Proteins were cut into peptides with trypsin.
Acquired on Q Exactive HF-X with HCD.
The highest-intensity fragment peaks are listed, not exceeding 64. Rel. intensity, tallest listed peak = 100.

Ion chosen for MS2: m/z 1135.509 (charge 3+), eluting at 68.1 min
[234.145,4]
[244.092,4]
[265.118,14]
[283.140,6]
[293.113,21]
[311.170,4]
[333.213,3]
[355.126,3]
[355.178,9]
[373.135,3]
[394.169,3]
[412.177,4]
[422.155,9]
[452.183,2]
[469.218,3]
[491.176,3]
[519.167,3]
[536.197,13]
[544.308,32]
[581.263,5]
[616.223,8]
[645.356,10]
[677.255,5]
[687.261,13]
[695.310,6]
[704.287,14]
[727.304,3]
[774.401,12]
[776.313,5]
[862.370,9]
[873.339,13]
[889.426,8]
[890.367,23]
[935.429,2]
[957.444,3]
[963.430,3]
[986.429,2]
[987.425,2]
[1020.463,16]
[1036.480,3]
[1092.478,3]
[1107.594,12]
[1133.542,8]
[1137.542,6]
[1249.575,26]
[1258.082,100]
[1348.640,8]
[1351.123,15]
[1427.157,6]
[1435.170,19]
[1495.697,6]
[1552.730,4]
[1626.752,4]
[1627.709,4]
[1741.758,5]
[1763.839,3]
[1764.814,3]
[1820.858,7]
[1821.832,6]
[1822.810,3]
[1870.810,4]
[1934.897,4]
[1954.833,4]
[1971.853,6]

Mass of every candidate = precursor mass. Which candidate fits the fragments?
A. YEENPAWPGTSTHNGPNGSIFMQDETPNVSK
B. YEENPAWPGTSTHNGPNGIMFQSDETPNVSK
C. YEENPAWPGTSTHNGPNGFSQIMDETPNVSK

Answer: C, YEENPAWPGTSTHNGPNGFSQIMDETPNVSK.

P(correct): 0.99
Marked peaks:
* 234.145 = y2
* 333.213 = y3
* 544.308 = y5
* 645.356 = y6
* 774.401 = y7
* 889.426 = y8
* 1020.463 = y9
* 1133.542 = y10
* 1348.640 = y12
* 1495.697 = y13
* 1552.730 = y14
* 1763.839 = y16
* 1820.858 = y17
* 1934.897 = y18
* 1036.480 = y19++
* 1258.082 = y24++
* 1351.123 = y25++
* 1435.170 = y27++
* 293.113 = b2
* 422.155 = b3
* 536.197 = b4
* 704.287 = b6
* 890.367 = b7
* 987.425 = b8
* 1249.575 = y24-NH3++
* 519.167 = b4-NH3
* 616.223 = b5-NH3
* 687.261 = b6-NH3
* 873.339 = b7-NH3
* 727.304 = b13-NH3++
* 265.118 = a2
* 862.370 = a7
* 244.092 = EN internal
* 283.140 = NPA internal
* 311.170 = PNV internal
* 355.126 = EEN-H2O internal
* 355.178 = PAW internal
* 373.135 = EEN internal
* 469.218 = NPAW internal
* 581.263 = PGTSTH internal